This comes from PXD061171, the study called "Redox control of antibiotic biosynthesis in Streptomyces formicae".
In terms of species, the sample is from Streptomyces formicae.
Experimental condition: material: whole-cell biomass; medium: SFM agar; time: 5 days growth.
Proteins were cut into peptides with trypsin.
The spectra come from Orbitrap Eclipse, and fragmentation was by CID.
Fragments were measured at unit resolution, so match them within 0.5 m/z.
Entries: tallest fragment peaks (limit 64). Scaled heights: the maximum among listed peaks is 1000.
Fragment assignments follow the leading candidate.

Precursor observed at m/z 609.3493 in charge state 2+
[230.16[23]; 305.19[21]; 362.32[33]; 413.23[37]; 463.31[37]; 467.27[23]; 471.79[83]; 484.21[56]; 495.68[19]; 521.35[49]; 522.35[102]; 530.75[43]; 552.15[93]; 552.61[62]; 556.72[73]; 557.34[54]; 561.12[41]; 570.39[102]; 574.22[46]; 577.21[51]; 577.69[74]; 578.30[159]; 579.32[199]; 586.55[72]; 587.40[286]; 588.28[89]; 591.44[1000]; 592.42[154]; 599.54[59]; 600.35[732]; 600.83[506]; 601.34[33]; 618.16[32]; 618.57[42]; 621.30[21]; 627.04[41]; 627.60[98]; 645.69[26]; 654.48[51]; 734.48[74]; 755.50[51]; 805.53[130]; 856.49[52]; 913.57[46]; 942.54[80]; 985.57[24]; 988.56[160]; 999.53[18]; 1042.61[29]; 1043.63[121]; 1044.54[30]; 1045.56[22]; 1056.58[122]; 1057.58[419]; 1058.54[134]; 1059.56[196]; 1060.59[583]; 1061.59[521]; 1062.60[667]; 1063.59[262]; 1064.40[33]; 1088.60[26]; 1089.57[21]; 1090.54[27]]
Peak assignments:
413.23,y_3
484.21,y_4
654.48,y_6
755.50,y_7
856.49,y_8
362.32,b_1
463.31,b_2
621.30,b_4
734.48,b_5
805.53,b_6
942.54,b_7
471.79,b_7++
1043.63,b_8
522.35,b_8++
467.27,y_4-NH3
579.32,y_5-H2O
600.35,prec-H2O++
1044.54,b_8 isotope
Proposed peptides:
  (tmtpro)-GTTGIAHTR (confidence 99%)
Calculated mass: 1216.6849 Da | Bonds covered: 8 of 8 | Stretches of unproven order: none